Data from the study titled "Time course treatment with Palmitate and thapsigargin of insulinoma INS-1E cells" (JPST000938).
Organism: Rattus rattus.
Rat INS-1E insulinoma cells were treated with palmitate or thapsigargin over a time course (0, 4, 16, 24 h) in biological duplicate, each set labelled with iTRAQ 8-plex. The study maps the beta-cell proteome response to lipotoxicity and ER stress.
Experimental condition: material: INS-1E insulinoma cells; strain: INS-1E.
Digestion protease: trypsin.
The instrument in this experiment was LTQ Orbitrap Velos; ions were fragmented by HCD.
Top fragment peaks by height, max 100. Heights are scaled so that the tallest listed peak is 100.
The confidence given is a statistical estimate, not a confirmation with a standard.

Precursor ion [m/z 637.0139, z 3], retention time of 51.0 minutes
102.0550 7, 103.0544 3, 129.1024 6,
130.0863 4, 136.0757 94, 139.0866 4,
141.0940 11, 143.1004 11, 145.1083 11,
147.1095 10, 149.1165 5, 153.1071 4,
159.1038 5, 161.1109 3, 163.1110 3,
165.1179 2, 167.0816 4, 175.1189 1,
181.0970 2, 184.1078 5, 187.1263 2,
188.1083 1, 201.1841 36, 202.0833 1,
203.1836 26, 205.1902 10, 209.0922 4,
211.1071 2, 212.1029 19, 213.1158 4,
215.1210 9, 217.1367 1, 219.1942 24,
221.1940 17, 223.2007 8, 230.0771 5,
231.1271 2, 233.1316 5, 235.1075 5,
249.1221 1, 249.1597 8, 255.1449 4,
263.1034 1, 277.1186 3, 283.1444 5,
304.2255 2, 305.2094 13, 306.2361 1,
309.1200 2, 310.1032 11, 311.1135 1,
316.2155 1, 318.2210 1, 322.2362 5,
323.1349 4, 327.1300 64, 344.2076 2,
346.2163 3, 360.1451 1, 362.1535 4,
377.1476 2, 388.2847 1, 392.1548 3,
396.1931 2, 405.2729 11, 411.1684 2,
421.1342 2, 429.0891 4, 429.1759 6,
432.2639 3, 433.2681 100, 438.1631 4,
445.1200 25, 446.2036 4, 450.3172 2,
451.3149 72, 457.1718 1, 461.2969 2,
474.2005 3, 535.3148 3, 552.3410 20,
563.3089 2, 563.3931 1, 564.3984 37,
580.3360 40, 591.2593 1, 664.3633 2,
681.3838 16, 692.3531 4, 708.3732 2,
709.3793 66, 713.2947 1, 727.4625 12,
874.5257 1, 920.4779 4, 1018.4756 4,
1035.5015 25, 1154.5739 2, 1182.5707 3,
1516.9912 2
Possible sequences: {"(itraq8)-QFEPNDFYLK(itraq8)": "99%"}
Modified residues: an iTRAQ 8-plex tag on the N-terminus and an iTRAQ 8-plex tag on K10 | Intensity explained: 63% | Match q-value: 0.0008 | Order taken from the database: P4-N5
Peak labels: 451.3149 (y(1)), 564.3984 (y(2)), 727.4625 (y(3)), 874.5257 (y(4)), 433.2681 (b(1)), 580.3360 (b(2)), 709.3793 (b(3)), 920.4779 (b(5)), 1035.5015 (b(6)), 1182.5707 (b(7)), 563.3089 (b(2)-NH3), 692.3531 (b(3)-NH3), 1018.4756 (b(6)-NH3), 405.2729 (a(1)), 552.3410 (a(2)), 681.3838 (a(3)), 1154.5739 (a(7)), 184.1078 (internal PN-CO), 202.0833 (internal ND-CO), 212.1029 (internal PN), 230.0771 (internal ND), 235.1075 (internal DF-CO), 249.1221 (internal FE-CO), 263.1034 (internal DF), 277.1186 (internal FE), 327.1300 (internal PND), 377.1476 (internal NDF), 474.2005 (internal PNDF), 102.0550 (E immonium), 136.0757 (Y immonium), 305.2094 (intact tag)